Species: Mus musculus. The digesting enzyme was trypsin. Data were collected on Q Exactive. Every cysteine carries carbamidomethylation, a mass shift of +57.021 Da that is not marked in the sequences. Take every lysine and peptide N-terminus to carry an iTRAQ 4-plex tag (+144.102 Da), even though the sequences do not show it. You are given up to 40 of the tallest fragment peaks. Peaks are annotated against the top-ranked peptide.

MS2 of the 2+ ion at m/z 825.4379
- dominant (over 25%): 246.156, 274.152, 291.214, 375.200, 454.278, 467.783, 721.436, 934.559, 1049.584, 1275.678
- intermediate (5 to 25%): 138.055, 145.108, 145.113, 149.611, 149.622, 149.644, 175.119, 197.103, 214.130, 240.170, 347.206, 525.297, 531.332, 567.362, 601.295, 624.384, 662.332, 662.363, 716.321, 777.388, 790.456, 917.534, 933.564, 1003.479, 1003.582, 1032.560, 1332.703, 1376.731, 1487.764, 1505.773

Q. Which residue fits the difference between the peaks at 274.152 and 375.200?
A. Gap 101.048: threonine (T), residue mass 101.048.

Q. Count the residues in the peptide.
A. Residue count: 12.

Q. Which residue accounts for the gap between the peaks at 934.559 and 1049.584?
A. Here the gap is 115.025, a match for asparagine (N) with deamidation with its residue mass of 115.027.

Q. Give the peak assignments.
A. cleaved tag 145.108; internal GR 214.130; a1 246.156; b1 274.152; y1 291.214; a2 347.206; b2 375.200; y2 454.278; y7²⁺ 467.783; y8²⁺ 525.297; y3 567.362; b4 601.295; y4 624.384; b5 716.321; y5 721.436; y7-NH3 917.534; y7 934.559; y8-NH3 1032.560; y8 1049.584; y10 1275.678; y11 1376.731

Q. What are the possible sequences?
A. ETPEN(+0.98)GRPGIYK [99%]

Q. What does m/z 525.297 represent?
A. The peak at m/z 525.297 is the ion y8²⁺, which here means the last 8 residues (NGRPGIYK), charge 2+.